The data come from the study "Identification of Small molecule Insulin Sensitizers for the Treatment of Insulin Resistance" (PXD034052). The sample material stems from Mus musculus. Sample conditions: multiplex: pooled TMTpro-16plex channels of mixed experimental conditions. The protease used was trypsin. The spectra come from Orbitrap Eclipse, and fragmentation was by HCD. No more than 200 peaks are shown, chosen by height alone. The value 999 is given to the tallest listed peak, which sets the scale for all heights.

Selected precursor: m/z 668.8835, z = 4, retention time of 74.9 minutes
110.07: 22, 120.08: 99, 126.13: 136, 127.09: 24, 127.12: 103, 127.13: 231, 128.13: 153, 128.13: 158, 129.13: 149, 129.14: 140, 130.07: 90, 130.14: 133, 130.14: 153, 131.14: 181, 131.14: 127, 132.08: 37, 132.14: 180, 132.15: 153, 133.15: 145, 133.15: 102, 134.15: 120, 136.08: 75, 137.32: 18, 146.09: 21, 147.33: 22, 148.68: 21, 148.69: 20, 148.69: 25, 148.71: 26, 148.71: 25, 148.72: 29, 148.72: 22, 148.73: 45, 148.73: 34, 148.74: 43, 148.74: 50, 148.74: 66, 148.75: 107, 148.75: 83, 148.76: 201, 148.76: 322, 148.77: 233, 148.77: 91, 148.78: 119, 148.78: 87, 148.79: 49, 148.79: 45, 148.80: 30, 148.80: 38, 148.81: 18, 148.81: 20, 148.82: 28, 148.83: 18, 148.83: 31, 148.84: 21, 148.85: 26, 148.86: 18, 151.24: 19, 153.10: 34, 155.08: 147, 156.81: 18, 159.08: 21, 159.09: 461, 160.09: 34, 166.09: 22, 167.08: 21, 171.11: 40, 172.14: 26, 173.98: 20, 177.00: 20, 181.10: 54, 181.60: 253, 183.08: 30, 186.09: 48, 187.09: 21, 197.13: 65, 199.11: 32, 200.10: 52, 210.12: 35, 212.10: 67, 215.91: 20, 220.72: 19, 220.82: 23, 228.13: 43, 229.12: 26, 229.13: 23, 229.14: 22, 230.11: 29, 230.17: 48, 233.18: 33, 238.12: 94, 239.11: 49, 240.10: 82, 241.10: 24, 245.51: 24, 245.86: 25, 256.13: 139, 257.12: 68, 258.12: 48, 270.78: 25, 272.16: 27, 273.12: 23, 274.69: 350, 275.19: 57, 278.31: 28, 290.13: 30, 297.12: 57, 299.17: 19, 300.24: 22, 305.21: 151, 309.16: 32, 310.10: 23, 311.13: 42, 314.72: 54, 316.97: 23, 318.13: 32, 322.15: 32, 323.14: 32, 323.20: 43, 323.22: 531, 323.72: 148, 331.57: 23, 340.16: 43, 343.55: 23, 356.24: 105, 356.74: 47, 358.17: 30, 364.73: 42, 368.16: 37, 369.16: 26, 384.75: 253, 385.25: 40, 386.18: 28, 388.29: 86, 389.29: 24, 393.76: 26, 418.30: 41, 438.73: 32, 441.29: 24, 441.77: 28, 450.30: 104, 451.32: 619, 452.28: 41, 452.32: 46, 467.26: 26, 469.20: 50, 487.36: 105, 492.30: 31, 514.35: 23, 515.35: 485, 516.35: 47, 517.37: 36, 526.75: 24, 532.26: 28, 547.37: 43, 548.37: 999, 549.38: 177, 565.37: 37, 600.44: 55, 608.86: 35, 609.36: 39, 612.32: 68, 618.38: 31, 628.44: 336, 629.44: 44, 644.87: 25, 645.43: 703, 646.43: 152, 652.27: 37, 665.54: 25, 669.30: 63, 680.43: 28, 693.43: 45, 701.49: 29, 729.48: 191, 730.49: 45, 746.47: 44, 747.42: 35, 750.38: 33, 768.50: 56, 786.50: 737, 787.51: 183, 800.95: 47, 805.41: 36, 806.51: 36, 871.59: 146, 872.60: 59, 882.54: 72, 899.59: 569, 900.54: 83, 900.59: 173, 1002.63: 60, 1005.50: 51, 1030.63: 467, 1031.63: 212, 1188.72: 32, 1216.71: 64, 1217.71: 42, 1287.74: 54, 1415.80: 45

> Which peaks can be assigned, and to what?
451.32 y1, 548.37 y2, 274.69 y2^2, 645.43 y3, 323.22 y3^2, 746.47 y4, 900.54 y6, 515.35 b2, 628.44 b3, 729.48 b4, 786.50 b5, 899.59 b6, 1030.63 b7, 1216.71 b8, 1287.74 b9, 1415.80 b10, 364.73 y4-H2O^2, 882.54 y6-H2O, 441.77 y6-H2O^2, 492.30 y7-H2O^2, 768.50 b5-H2O, 487.36 a2, 600.44 a3, 701.49 a4, 871.59 a6, 1002.63 a7, 1188.72 a8, 127.09 int(PG-CO), 155.08 int(PG), 159.08 int(TG), 171.11 int(GL), 181.10 int(TP-H2O), 186.09 int(QG), 199.11 int(TP), 200.10 int(AQ), 212.10 int(GAT-H2O), 229.13 int(QQ-CO), 230.11 int(GAT), 238.12 int(TPG-H2O), 256.13 int(TPG), 257.12 int(QQ), 258.12 int(WA), 272.16 int(LTG), 290.13 int(MW-CO), 318.13 int(MW), 358.17 int(QGAT), 386.18 int(WAQ), 159.09 W immonium, 305.21 tag ion, 126.13 reporter, 127.12 reporter, 127.13 reporter, 128.13 reporter, 128.13 reporter, 129.13 reporter, 129.14 reporter, 130.14 reporter, 130.14 reporter, 131.14 reporter, 131.14 reporter, 132.14 reporter, 132.15 reporter, 133.15 reporter, 133.15 reporter, 134.15 reporter, 160.09 W immonium M+1, 275.19 y2^2 M+1, 323.72 y3^2 M+1, 452.32 y1 M+1, 516.35 b2 M+1, 549.38 y2 M+1, 629.44 b3 M+1, 646.43 y3 M+1, 730.49 b4 M+1, 787.51 b5 M+1, 872.60 a6 M+1, 900.59 b6 M+1, 1031.63 b7 M+1, 1217.71 b8 M+1

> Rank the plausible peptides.
[TMTpro]-PLLTGLMWAQQGATPGTPPK[TMTpro]
Estimated confidence: very strong

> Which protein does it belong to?
Mannosyl-oligosaccharide glucosidase (Mogs, Q80UM7), residues 112 to 131.

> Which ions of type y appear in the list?
y1, y2, y3, y4 and y6.

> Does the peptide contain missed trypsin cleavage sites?
Missed cleavages: none.